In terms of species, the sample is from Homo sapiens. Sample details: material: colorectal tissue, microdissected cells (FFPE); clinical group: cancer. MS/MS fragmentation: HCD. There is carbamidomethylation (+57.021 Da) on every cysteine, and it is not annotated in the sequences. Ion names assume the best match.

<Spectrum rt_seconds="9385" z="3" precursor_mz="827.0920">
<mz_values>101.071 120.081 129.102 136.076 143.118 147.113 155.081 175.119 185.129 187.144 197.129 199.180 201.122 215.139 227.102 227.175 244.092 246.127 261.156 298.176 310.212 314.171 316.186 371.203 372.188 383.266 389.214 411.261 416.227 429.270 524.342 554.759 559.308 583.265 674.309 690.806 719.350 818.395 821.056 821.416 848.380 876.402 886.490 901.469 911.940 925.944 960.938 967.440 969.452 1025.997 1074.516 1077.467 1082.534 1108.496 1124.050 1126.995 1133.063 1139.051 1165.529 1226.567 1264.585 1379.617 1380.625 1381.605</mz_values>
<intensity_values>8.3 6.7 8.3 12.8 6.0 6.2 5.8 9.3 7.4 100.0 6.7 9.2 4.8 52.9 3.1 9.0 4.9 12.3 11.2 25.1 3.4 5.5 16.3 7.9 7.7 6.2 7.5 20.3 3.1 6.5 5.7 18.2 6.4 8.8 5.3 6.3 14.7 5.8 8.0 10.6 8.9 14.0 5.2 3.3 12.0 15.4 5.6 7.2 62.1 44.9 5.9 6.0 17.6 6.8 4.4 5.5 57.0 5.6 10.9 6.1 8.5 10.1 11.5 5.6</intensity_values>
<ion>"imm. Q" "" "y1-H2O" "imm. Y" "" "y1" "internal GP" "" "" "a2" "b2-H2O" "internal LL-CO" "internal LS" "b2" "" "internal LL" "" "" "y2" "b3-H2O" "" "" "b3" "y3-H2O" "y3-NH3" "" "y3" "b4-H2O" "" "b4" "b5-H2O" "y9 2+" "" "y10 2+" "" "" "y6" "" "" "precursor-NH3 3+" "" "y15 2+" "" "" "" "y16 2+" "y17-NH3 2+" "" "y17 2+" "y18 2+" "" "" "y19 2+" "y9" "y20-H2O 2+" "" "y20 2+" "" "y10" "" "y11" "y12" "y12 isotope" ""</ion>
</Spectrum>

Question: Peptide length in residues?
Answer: Its length is 22 residues.

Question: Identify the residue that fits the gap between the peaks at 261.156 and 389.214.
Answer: The residue mass of glutamine (Q) is 128.059, which matches the gap of 128.058.

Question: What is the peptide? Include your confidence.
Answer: TLTLLSVTRN[Deamidated]DVGPYECGIQNK
Chance of being right: 0.99

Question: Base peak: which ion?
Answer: m/z 187.144 = a2; the first 2 residues (TL), charge 1+, minus CO.